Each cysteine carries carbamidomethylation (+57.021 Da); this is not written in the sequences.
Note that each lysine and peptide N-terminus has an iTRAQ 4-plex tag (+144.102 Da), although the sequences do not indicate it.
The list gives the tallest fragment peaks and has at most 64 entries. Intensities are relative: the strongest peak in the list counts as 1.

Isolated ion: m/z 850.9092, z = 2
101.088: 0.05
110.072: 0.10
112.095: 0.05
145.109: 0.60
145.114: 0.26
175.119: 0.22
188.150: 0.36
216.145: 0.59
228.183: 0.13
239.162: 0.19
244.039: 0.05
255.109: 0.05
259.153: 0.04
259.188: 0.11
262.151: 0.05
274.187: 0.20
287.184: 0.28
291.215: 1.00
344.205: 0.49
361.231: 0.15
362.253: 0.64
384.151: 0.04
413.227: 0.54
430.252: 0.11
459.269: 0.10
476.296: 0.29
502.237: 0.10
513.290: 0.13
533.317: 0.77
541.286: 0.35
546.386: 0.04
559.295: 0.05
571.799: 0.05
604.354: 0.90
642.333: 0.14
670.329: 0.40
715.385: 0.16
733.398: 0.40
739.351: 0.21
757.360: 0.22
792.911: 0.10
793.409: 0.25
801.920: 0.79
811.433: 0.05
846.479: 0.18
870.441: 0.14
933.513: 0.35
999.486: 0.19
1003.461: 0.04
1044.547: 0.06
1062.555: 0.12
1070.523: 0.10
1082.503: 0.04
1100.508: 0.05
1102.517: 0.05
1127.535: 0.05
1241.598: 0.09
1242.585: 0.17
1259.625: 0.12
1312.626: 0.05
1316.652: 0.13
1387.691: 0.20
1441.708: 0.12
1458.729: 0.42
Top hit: AAGS[+79.9663]QESLEAGNAK
Estimated probability: 99%
Mods: phosphorylation on S4 | Chemical formula: C61[13C]6H114N19[15N]2O28P | Explained intensity: 75% | Protein: Sister chromatid cohesion protein PDS5 homolog A (Pds5a, Q6A026) | Residues: 1297-1310 | Taxon: Mus musculus
Marked peaks:
101.088: 0.05 <unknown>
110.072: 0.10 <unknown>
112.095: 0.05 <unknown>
145.109: 0.60 <whole tag>
145.114: 0.26 <unknown>
175.119: 0.22 <unknown>
188.150: 0.36 <a1>
216.145: 0.59 <b1>
228.183: 0.13 <unknown>
239.162: 0.19 <unknown>
244.039: 0.05 <unknown>
255.109: 0.05 <unknown>
259.153: 0.04 <unknown>
259.188: 0.11 <a2>
262.151: 0.05 <unknown>
274.187: 0.20 <y1-NH3>
287.184: 0.28 <b2>
291.215: 1.00 <y1>
344.205: 0.49 <b3>
361.231: 0.15 <unknown>
362.253: 0.64 <y2>
384.151: 0.04 <unknown>
413.227: 0.54 <b4-H3PO4>
430.252: 0.11 <unknown>
459.269: 0.10 <y3-NH3>
476.296: 0.29 <y3>
502.237: 0.10 <unknown>
513.290: 0.13 <unknown>
533.317: 0.77 <y4>
541.286: 0.35 <b5-H3PO4>
546.386: 0.04 <unknown>
559.295: 0.05 <unknown>
571.799: 0.05 <unknown>
604.354: 0.90 <y5>
642.333: 0.14 <unknown>
670.329: 0.40 <b6-H3PO4>
715.385: 0.16 <y6-H2O>
733.398: 0.40 <y6>
739.351: 0.21 <unknown>
757.360: 0.22 <b7-H3PO4>
792.911: 0.10 <unknown>
793.409: 0.25 <unknown>
801.920: 0.79 <precursor-H3PO4^2>
811.433: 0.05 <unknown>
846.479: 0.18 <y7>
870.441: 0.14 <b8-H3PO4>
933.513: 0.35 <y8>
999.486: 0.19 <b9-H3PO4>
1003.461: 0.04 <unknown>
1044.547: 0.06 <y9-H2O>
1062.555: 0.12 <y9>
1070.523: 0.10 <b10-H3PO4>
1082.503: 0.04 <unknown>
1100.508: 0.05 <unknown>
1102.517: 0.05 <unknown>
1127.535: 0.05 <unknown>
1241.598: 0.09 <b12-H3PO4>
1242.585: 0.17 <unknown>
1259.625: 0.12 <y11-H3PO4>
1312.626: 0.05 <b13-H3PO4>
1316.652: 0.13 <y12-H3PO4>
1387.691: 0.20 <y13-H3PO4>
1441.708: 0.12 <unknown>
1458.729: 0.42 <unknown>

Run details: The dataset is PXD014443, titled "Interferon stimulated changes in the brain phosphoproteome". Origin (species): Mus musculus. Experimental condition: material: primary astrocytes; extract: singly phosphorylated peptides; fraction: 2. The peptides come from proteins digested with trypsin. Analysis was carried out on Q Exactive.